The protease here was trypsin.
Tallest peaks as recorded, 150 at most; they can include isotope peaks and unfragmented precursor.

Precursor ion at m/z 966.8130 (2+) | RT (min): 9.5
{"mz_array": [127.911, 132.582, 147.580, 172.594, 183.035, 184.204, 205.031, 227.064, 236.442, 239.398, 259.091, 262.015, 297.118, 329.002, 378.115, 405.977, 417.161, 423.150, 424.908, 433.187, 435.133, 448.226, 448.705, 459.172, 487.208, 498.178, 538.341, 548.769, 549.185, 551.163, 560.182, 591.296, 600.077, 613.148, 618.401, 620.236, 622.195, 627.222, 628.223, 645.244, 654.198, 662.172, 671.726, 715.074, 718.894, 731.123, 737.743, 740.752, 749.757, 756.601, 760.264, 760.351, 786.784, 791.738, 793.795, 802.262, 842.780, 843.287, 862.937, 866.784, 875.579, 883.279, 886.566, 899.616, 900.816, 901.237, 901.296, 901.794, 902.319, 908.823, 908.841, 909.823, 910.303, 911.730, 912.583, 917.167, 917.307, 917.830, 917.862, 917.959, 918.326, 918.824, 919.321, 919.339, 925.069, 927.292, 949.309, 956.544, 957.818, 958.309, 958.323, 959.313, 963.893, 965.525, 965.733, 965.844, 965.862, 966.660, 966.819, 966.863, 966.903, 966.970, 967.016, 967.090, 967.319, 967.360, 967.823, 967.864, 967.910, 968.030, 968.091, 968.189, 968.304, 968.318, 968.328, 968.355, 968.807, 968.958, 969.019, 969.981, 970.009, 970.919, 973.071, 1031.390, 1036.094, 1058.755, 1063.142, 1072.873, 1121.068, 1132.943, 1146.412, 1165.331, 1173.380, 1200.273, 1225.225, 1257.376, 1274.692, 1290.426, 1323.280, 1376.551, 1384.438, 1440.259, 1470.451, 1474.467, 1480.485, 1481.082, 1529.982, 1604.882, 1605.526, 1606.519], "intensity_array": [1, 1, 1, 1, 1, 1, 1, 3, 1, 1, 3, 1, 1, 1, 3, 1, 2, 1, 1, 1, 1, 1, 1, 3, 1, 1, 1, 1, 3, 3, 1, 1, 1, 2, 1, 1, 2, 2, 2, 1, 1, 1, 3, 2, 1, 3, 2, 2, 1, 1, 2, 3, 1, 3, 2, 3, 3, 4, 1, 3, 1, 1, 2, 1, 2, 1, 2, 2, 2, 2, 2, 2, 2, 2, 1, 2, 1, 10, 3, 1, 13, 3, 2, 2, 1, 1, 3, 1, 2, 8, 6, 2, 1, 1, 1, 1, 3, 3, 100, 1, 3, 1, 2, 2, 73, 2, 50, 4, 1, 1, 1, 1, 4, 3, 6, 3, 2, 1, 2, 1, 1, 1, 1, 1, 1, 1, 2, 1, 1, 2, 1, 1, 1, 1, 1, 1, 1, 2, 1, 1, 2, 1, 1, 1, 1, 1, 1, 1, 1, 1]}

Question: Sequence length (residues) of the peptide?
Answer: Residue count: 17.

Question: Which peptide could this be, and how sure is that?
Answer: EAEEGEDDRDS(ph)ANGEDD - secure, 99%

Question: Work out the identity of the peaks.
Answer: 378.115 is y_3, 435.133 is y_4, 459.172 is b_4, 498.178 is b_5-H2O, 549.185 is y_5, 627.222 is b_6-H2O, 645.244 is b_6, 737.743 is y_13++, 740.752 is b_13-H2O++, 749.757 is b_13++, 760.264 is b_7, 793.795 is b_15-H3PO4++, 802.262 is y_14++, 842.780 is b_15++, 843.287 is b_15++ iso1, 866.784 is y_15++, 917.830 is p-H3PO4++, 918.326 is p-H3PO4++ iso1, 918.824 is p-H3PO4++ iso2, 919.321 is p-H3PO4++ iso3, 957.818 is p-H2O++, 958.309 is p-NH3++, 966.819 is p++, 1031.390 is b_9, 1146.412 is b_10, 1173.380 is y_10, 1384.438 is b_12, 1474.467 is y_13, 1480.485 is b_13-H2O

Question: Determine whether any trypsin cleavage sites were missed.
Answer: Cleavage was missed after R9, for a total of 1.

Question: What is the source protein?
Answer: Heterogeneous nuclear ribonucleoproteins C1/C2 (HNRNPC, P07910), residues 289 to 305.